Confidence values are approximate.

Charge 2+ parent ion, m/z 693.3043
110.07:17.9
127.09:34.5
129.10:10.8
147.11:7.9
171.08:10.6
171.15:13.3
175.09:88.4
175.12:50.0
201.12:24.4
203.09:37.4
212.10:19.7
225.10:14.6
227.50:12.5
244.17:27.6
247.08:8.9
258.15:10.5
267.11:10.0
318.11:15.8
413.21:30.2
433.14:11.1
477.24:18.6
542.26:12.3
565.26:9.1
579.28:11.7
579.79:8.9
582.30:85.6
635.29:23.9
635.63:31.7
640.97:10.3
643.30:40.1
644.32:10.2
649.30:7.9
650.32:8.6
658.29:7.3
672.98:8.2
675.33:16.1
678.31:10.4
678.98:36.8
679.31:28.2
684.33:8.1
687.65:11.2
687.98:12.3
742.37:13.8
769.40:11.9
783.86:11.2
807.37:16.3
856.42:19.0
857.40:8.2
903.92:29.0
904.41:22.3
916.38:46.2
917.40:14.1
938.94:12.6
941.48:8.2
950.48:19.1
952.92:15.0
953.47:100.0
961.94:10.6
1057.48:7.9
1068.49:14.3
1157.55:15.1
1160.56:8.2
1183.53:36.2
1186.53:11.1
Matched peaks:
953.47 → y8
175.09 → a2
643.30 → y5
203.09 → b2
1183.53 → y10
413.21 → y3
856.42 → y7
477.24 → y8(2+)
110.07 → Imm-H
318.11 → b3
1068.49 → y9
742.37 → y6
542.26 → y4
433.14 → b4
129.10 → y1-H2O
258.15 → y2-H2O
147.11 → y1
Rank 1: AMDDPNVTEHEK
Certainty: confident, 99%
Not ruled out: nothing close
Modified residues: none
Explained intensity: 37%
From protein: Carnitine O-acetyltransferase (CRAT, Q08DN5)

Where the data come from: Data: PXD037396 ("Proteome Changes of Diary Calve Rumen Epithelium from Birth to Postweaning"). The sample was taken from Bos taurus. Sample conditions: strain: Holstein; material: rumen epithelium. Cleavage enzyme: trypsin. MS instrument: Q Exactive HF | fragmentation: HCD.